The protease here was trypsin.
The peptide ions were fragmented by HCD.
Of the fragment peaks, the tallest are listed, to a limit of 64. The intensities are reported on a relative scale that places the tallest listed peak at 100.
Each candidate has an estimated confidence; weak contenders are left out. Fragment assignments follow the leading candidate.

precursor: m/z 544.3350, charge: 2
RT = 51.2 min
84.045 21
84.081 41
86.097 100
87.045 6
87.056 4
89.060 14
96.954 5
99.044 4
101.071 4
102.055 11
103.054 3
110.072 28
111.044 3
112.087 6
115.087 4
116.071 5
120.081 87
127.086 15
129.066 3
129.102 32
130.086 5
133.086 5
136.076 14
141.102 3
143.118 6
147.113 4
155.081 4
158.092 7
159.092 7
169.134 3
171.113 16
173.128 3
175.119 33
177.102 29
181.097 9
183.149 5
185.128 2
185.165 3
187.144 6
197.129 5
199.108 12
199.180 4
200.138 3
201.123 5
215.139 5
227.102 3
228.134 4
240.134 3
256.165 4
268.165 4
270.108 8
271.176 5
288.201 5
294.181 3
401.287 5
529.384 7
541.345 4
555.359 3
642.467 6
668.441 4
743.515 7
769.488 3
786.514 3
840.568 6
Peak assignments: nothing assigned
Proposed peptide: no peptide assigned
Observed mass: 1086.655 Da